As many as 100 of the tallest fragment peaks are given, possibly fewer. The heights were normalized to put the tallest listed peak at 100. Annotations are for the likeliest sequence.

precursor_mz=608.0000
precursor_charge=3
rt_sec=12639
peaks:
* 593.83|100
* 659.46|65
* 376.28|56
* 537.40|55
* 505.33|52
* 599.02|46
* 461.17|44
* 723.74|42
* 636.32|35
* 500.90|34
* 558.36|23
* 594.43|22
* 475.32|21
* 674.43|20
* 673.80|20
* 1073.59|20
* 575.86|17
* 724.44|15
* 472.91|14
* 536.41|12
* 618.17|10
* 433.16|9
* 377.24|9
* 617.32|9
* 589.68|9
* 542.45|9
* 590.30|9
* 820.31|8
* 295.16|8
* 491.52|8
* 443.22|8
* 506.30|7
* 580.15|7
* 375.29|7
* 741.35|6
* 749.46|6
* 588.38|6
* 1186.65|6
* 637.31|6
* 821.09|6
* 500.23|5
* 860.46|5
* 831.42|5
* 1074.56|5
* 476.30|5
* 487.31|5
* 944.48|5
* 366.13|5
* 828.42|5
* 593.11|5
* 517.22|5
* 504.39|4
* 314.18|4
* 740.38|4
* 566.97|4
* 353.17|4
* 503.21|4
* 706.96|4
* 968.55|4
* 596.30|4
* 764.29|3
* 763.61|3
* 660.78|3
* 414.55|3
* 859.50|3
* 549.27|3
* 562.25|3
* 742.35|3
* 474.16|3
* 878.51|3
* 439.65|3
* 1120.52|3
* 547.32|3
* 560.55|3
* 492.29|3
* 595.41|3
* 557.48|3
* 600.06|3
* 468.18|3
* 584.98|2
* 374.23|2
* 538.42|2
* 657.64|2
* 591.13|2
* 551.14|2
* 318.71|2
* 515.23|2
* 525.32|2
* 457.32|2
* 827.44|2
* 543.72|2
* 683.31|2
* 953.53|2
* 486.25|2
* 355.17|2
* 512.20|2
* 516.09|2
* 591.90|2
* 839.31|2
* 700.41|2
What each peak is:
- y1+, 376.28
- y2+, 505.33
- y3+, 636.32
- y4+, 749.46
- y5+, 878.51
- y8++, 617.32
- b5+, 831.42
- b6+, 944.48
- b6++, 472.91
- b7+, 1073.59
- b7++, 537.40
- b8+, 1186.65
- b8++, 593.83
- b9++, 659.46
- b10++, 723.74
- y1+ 13C, 377.24
- y2+ 13C, 506.30
- y3+ 13C, 637.31
- b7+ 13C, 1074.56
Proposed peptide: (tmt)-TEEELLEIMEK(tmt)
Confidence: moderate
Lower-ranked matches: (tmt)-TEEEILEIMEK(tmt) [very weak]
Neutral mass: 1820.978 Da

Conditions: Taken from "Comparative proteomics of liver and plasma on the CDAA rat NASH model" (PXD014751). The sample under study is from Rattus norvegicus. Sample details: strain: Han Wistar (RjHan:WI); time: 12 weeks on diet; diet: CDAA and CSAA animals mixed in one TMT plex. Proteins were subjected to digestion with trypsin. The mass spectrometer used was Orbitrap Fusion Lumos, with CID as the fragmentation method. Expect fragment mass errors of up to 0.5 m/z.